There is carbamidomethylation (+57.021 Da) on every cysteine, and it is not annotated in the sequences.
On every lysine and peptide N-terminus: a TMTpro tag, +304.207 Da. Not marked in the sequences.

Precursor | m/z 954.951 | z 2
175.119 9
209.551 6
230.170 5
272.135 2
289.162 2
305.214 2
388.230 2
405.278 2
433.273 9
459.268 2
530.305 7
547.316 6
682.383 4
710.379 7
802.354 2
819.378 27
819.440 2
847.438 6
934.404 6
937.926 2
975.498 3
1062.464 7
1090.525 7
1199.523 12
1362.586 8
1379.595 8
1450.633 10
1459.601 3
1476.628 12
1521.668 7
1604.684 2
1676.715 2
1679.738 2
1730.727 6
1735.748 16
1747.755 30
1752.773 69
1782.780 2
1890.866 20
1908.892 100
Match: QNYHQDCEAAVNR (almost certain)
Modifications: only the fixed ones | Monoisotopic mass: 1907.8869 Da | Explained intensity: 63% | Bonds covered: 11 of 12 | Species: Python bivittatus
Annotated peaks: 1908.892 precursor; 819.378 y(7); 1199.523 y(10); 1476.628 y(12); 1450.633 b(9); 433.273 b(1); 175.119 y(1); 1379.595 b(8); 1362.586 y(11); 710.379 b(3); 1521.668 b(10); 1062.464 y(9); 530.305 y(5); 1090.525 b(6); 547.316 b(2); 847.438 b(4); 934.404 y(8); 682.383 a(3); 1459.601 y(12)-NH3; 975.498 b(5); 289.162 y(2); 272.135 y(2)-NH3; 405.278 a(1); 459.268 y(4); 305.214 tag ion; 802.354 y(7)-NH3; 819.440 a(4); 388.230 y(3)

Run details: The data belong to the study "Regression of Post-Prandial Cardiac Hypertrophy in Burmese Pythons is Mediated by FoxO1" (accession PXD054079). The sample was prepared from Python bivittatus. Sample conditions: material: heart ventricle tissue; mixed: pooled feeding timepoints (TMT multiplex). The protease here was trypsin. The experiment used Q Exactive HF-X as its mass spectrometer. These are deconvoluted peaks, so an ion of higher charge, the precursor included, can appear at its 1+ m/z.